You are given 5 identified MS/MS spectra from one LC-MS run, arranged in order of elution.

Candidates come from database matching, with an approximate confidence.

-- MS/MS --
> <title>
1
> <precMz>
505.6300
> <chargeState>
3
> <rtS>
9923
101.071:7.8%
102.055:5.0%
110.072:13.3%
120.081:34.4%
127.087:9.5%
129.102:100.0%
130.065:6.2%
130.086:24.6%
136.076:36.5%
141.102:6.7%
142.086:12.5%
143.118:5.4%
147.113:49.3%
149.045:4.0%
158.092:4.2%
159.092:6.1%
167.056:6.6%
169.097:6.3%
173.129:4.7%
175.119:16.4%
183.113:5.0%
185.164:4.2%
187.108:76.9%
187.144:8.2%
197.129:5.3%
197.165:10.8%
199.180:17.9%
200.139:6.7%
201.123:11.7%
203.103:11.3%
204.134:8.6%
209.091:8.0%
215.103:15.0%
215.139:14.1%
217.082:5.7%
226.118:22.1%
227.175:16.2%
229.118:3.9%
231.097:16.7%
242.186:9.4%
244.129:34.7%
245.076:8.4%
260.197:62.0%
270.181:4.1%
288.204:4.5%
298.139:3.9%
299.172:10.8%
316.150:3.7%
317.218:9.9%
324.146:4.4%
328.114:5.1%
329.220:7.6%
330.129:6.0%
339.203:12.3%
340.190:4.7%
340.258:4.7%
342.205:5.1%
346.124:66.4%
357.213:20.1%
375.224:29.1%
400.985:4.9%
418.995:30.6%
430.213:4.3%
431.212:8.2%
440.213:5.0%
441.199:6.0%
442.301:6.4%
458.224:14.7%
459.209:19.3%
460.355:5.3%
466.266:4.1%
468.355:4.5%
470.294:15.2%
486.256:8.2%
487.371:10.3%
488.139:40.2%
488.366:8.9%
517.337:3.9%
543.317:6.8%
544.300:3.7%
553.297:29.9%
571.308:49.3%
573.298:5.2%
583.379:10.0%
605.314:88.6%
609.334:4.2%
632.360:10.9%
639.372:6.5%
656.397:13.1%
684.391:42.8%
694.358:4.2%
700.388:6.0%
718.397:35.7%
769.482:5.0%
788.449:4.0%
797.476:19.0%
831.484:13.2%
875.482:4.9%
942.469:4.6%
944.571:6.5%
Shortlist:
1. DVDKILLITEDLK - high, 99%
Modified residues: none
Protein's organism: Homo sapiens
Interpreted peaks: 129.102: y1-H2O+; 605.314: y5+; 187.108: a2+; 346.124: int. TED; 260.197: y2+; 147.113: y1+; 571.308: b5+; 684.391: b6+; 718.397: y6+; 244.129: int. DK; 553.297: b5-H2O+; 375.224: y3+; 130.086: y1-NH3+; 357.213: y3-H2O+; 459.209: int. ITED; 797.476: b7+; 199.180: int. IL-CO; 231.097: int. TE; 227.175: int. IL; 470.294: int. DKIL; 215.103: b2+; 458.224: b4+; 215.139: int. IT; 831.484: y7+; 656.397: a6+; 201.123: int. DL-CO; 203.103: int. TE-CO; 242.186: y2-H2O+; 245.076: int. ED; 486.256: y4-H2O+; 187.144: int. IT-CO; 543.317: a5+; 944.571: y8+; 330.129: b3+; 441.199: b4-NH3+; 700.388: y6-H2O+; 217.082: int. ED-CO; 197.129: int. IT-H2O; 328.114: int. TED-H2O; 102.055: imm(E); 769.482: a7+; 440.213: b4-H2O+; 340.258: int. ILL; 468.355: int. KILL; 229.118: int. DL

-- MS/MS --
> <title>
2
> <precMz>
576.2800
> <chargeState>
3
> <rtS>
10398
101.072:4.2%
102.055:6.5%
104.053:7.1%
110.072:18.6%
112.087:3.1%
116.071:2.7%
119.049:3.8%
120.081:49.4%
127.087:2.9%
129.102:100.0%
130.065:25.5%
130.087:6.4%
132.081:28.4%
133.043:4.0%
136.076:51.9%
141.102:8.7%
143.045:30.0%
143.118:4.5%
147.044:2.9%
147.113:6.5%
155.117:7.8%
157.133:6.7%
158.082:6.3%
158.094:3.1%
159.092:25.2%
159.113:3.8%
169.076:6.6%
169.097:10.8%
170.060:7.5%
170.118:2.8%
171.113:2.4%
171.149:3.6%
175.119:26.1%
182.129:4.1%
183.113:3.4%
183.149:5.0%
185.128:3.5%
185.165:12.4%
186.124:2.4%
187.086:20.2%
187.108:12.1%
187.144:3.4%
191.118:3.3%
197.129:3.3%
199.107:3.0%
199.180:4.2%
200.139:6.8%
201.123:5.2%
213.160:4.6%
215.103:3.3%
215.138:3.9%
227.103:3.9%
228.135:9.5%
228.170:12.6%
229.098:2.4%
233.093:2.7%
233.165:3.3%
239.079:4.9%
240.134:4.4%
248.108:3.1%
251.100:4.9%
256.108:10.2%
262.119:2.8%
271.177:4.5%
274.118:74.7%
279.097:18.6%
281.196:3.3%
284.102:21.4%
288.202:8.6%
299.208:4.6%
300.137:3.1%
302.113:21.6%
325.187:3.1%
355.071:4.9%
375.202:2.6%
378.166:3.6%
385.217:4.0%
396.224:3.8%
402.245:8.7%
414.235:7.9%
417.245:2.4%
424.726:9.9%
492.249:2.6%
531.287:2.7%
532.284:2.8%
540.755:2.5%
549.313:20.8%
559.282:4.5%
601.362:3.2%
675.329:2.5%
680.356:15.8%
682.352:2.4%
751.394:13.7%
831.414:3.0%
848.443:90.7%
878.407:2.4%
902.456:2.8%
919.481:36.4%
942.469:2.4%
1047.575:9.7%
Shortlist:
1. DWYDVKAPAMFNIR as its M+1 isotope - fairly high, 90%
Modified residues: none
Protein's organism: Homo sapiens
Interpreted peaks: 848.443: y7+; 274.118: a2+; 136.076: imm(Y); 120.081: imm(F); 919.481: y8+; 175.119: y1+; 159.092: imm(W); 302.113: b2+; 284.102: b2-H2O+; 549.313: y4+; 279.097: int. YD; 680.356: y5+; 751.394: y6+; 228.170: int. VK; 187.108: int. DV-CO; 169.097: int. AP; 424.726: y7++; 1047.575: y9+; 228.135: int. NI; 402.245: y3+; 141.102: int. AP-CO; 288.202: y2+; 414.235: int. DVKA; 104.053: imm(M); 200.139: int. KA; 251.100: int. YD-CO; 299.208: int. VKA; 271.177: y2-NH3+; 240.134: int. APA; 385.217: y3-NH3+; 378.166: int. YDV; 215.103: int. DV; 300.137: int. PAM; 112.087: imm(R-NH3); 158.094: y1-NH3+; 831.414: y7-NH3+; 902.456: y8-NH3+; 532.284: y4-NH3+; 262.119: int. FN; 375.202: int. FNI; 878.407: b7+

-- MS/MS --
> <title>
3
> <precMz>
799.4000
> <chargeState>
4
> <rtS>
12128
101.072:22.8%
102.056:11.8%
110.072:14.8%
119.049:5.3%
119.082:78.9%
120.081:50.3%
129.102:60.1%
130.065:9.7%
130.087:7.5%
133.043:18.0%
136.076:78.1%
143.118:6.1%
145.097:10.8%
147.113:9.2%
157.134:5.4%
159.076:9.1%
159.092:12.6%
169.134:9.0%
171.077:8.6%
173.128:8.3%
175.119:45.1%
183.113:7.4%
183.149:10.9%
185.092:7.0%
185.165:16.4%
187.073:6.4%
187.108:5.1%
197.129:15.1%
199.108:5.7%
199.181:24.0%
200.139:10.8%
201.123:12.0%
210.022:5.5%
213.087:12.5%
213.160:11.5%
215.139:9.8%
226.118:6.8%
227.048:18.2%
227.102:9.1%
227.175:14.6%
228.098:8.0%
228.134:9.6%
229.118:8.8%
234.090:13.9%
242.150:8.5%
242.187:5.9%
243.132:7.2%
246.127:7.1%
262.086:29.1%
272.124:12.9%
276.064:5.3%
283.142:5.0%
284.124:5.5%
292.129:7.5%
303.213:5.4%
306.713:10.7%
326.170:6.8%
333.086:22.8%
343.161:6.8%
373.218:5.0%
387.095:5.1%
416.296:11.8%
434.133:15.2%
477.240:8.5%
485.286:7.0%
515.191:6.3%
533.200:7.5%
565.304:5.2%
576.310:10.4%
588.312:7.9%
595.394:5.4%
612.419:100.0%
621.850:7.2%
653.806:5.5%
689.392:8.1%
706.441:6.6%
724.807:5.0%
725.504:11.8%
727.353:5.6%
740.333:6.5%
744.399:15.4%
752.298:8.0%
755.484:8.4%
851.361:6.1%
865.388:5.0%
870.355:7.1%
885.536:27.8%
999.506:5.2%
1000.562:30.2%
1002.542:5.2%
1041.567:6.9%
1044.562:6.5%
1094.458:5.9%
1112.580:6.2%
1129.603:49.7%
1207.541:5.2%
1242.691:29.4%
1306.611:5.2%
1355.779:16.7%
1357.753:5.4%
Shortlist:
1. TC(cam)GDVLDNLKGDC(cam)YQVLIEDC(cam)IPVLKR as its M+1 isotope - fairly high, 90%
Modified residues: carbamidomethylation on C2, carbamidomethylation on C13 and carbamidomethylation on C21
Protein's organism: Homo sapiens
Interpreted peaks: 612.419: y5+; 136.076: imm(Y); 1129.603: y9+; 175.119: y1+; 1000.562: y8+; 1242.691: y10+; 262.086: b2+; 885.536: y7+; 101.072: imm(Q); 333.086: int. C(cam)GD; 133.043: imm(C(cam)); 1355.779: y11+; 434.133: b4+; 234.090: a2+; 272.124: int. GDV; 102.056: imm(E); 725.504: y6+; 416.296: y3+; 200.139: y3-NH3++; 306.713: y5++; 533.200: b5+; 621.850: y10++; 343.161: int. LDN; 515.191: b5-H2O+; 1112.580: y9-NH3+; 303.213: y2+; 595.394: y5-NH3+; 565.304: y9++; 724.807: b13++

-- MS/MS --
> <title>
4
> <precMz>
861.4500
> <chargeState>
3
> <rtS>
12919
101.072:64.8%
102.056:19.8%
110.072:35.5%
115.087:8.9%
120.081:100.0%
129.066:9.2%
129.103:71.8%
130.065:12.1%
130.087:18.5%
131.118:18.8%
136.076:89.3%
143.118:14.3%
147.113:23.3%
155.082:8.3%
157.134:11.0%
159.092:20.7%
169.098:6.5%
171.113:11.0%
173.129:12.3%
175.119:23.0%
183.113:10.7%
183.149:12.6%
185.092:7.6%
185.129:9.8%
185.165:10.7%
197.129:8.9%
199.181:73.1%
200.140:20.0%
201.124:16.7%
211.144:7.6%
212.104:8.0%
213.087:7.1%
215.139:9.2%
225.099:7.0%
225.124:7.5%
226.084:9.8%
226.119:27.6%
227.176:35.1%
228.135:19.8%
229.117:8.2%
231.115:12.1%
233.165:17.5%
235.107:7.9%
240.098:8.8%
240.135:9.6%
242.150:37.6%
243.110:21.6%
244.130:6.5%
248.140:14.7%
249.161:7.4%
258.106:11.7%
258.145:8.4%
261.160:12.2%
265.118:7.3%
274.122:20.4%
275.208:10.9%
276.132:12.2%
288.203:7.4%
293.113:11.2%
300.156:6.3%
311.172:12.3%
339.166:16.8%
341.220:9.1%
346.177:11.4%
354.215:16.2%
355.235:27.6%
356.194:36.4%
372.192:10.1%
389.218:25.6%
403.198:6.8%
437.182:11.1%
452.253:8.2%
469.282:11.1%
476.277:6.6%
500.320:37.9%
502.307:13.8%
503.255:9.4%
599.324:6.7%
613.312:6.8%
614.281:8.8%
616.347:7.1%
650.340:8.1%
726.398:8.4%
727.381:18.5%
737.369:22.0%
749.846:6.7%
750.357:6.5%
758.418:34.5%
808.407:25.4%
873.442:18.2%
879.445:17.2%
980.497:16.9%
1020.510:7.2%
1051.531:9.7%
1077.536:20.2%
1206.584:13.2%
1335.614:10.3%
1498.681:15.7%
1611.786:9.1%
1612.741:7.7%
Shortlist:
1. LLQFIQNIIYEEGFDGSNPQKK as its M+1 isotope - fairly high, 90%
Modified residues: none
Protein's organism: Homo sapiens
Interpreted peaks: 120.081: imm(F); 136.076: imm(Y); 199.181: a2+; 129.103: y1-H2O+; 101.072: imm(Q); 500.320: y4+; 242.150: y4-NH3++; 356.194: int. IQN; 227.176: b2+; 758.418: y7+; 355.235: b3+; 389.218: int. LQF; 147.113: y1+; 1077.536: y10+; 102.056: imm(E); 130.087: y1-NH3+; 873.442: y8+; 354.215: int. PQK; 1498.681: y13+; 502.307: b4+; 1206.584: y11+; 469.282: int. IQNI; 275.208: y2+; 1335.614: y12+; 1611.786: y14+; 341.220: int. NII; 1020.510: y9+; 749.846: y13++

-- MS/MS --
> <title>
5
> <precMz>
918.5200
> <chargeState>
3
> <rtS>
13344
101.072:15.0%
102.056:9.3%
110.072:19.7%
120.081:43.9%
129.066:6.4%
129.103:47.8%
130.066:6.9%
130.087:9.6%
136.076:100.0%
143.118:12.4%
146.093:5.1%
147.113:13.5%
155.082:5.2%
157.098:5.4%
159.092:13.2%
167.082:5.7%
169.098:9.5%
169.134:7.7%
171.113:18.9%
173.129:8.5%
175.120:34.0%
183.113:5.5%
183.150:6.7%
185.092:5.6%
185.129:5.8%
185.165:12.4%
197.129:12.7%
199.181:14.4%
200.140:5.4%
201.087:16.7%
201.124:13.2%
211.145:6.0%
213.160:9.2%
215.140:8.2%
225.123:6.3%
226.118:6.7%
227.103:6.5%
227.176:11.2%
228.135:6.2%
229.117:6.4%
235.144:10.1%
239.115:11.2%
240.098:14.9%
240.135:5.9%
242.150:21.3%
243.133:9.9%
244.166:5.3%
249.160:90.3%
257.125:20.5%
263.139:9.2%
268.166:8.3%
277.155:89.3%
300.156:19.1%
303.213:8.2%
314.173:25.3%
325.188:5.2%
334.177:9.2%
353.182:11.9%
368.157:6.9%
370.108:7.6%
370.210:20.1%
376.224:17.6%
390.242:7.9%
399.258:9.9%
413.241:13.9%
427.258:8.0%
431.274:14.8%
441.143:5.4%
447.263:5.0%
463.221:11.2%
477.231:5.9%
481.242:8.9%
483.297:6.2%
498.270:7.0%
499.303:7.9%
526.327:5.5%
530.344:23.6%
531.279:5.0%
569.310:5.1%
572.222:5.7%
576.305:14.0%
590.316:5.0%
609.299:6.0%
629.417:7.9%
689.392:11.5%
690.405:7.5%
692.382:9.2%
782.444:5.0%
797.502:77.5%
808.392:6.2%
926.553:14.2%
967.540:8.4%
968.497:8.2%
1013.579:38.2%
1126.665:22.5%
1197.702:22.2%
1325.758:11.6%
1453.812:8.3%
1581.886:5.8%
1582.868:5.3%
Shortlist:
1. IYVAELIQQLQQQALSEPAVVQKR as its M+1 isotope - fairly high, 90%
Modified residues: none
Protein's organism: Homo sapiens
Interpreted peaks: 136.076: imm(Y); 249.160: a2+; 277.155: b2+; 797.502: y7+; 1013.579: y9+; 175.120: y1+; 314.173: int. AEL; 530.344: y4+; 1126.665: y10+; 1197.702: y11+; 242.150: int. IQ; 257.125: int. QQ; 370.210: int. IQQ; 300.156: int. VAE; 171.113: int. VA; 376.224: b3+; 201.087: int. AE; 101.072: imm(Q); 431.274: y3+; 199.181: int. LI-CO; 926.553: y8+; 576.305: b5+; 413.241: int. VAEL; 201.124: int. LS; 143.118: int. VA-CO; 1325.758: y12+; 689.392: b6+; 227.176: int. LI; 463.221: int. YVAE; 235.144: int. YV-CO; 243.133: int. EL; 399.258: y7++; 169.098: int. PA; 102.056: imm(E); 263.139: int. YV; 334.177: int. YVA; 173.129: int. LS-CO; 967.540: y17-NH3++; 1453.812: y13+; 268.166: int. PAV; 215.140: int. EL-CO; 303.213: y2+; 427.258: int. AELI; 629.417: y5+; 498.270: int. QQLQ; 227.103: int. EP; 225.123: int. EL-H2O; 483.297: int. LIQQ; 228.135: int. VQ; 1581.886: y14+; 185.129: int. AL; 183.113: int. LS-H2O; 200.140: int. VQ-CO; 782.444: y14-H2O++; 447.263: b4+

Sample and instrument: Source organism: Homo sapiens. Sample conditions: material: peripheral blood mononuclear cells; treatment: untreated control; extract: cytoplasmic proteins; method: LC-MS/MS, Q Exactive. Protein digestion was performed with trypsin. Fragmentation was done with HCD.